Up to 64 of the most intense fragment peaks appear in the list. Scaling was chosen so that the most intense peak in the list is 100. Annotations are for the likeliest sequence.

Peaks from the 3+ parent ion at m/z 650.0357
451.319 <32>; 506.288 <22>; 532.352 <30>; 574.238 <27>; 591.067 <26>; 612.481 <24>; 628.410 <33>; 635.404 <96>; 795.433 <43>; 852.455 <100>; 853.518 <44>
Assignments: 451.319 is y1 +K(+304.21); 635.404 is y3 +PS; 795.433 is y4 +C(+57.02); 852.455 is y5 +G; 532.352 is b2 +(+304.21)-AR; 628.410 is b3-NH3; 853.518 is b5-NH3
Best hit: (+304.21)-ARLPQPEGC(+57.02)PSK(+304.21)
Est. probability: 90%
Precursor mass error: -0.2 ppm | Cleavages seen: 5 of 11 | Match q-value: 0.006 | Protein's organism: Homo sapiens | Neutral mass: 1947.085 Da | Residues whose order the peaks leave open: A1-R2, L3-E7, P10-S11

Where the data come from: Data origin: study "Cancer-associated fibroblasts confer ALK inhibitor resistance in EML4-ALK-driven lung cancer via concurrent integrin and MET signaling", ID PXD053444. Species: Homo sapiens. The study asks how cancer-associated fibroblasts make EML4-ALK-driven non-small cell lung cancer cells resistant to ALK kinase inhibitors. Cell-type-specific labelling with amino acid precursors (CTAP) was combined with TMTpro 16-plex expression proteomics to compare cancer cells in monoculture and in coculture with fibroblasts, treated with vehicle (DMSO) or an ALK inhibitor, with 4 replicates each. All runs here are high-pH fractions of one multiplexed pool. Recorded for this sample: run type: fraction series; extract: whole proteome (no phospho-enrichment); tmt channels: vehicle (DMSO) or ALK inhibitor (AL1), monoculture or coculture with fibroblasts, 4 replicates each; fraction: 16. The sample was digested using trypsin. Run on Q Exactive.